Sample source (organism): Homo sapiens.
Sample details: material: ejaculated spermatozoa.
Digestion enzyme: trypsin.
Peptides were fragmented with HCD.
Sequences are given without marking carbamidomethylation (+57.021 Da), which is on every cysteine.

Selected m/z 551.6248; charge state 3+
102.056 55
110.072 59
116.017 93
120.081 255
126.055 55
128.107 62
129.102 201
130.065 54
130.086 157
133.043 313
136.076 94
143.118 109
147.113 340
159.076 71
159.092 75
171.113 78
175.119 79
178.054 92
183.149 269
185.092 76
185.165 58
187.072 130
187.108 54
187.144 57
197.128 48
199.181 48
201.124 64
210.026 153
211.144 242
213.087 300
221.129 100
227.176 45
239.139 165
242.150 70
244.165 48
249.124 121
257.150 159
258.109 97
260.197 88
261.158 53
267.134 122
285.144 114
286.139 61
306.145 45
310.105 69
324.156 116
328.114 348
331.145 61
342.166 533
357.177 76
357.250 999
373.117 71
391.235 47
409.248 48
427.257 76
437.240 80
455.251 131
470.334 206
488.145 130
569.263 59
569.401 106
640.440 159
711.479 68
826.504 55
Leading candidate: [Acetyl]-ELGICPDDAAVIPIK 99%
Formula: C73H121N17O24S
Source protein: Prolactin-inducible protein (PIP, P12273)
Organism: Homo sapiens
Neutral mass: 1651.853 Da
Residues the ladder does not order: E1-L2, C5-D7
Marked peaks:
102.056 55 E immonium
110.072 59 ?
116.017 93 ?
120.081 255 ?
126.055 55 ?
128.107 62 ?
129.102 201 y1-H2O
130.065 54 ?
130.086 157 y1-NH3
133.043 313 C(cam) immonium
136.076 94 ?
143.118 109 internal LG-CO
147.113 340 y1
159.076 71 internal DA-CO
159.092 75 ?
171.113 78 internal LG
175.119 79 ?
178.054 92 ?
183.149 269 internal IP-CO
185.092 76 internal PD-CO
185.165 58 ?
187.072 130 internal DA
187.108 54 ?
187.144 57 ?
197.128 48 ?
199.181 48 ?
201.124 64 ?
210.026 153 ?
211.144 242 internal IP
213.087 300 internal PD
221.129 100 ?
227.176 45 ?
239.139 165 ?
242.150 70 internal AAV
244.165 48 ?
249.124 121 ?
257.150 159 a2
258.109 97 internal DAA
260.197 88 y2
261.158 53 ?
267.134 122 b2-H2O
285.144 114 b2
286.139 61 ?
306.145 45 ?
310.105 69 ?
324.156 116 b3-H2O
328.114 348 internal PDD
331.145 61 internal GIC
342.166 533 b3
357.177 76 internal DAAV
357.250 999 y3
373.117 71 internal CPD
391.235 47 ?
409.248 48 ?
427.257 76 a4
437.240 80 b4-H2O
455.251 131 b4
470.334 206 y4
488.145 130 internal CPDD
569.263 59 ?
569.401 106 y5
640.440 159 y6
711.479 68 y7
826.504 55 y8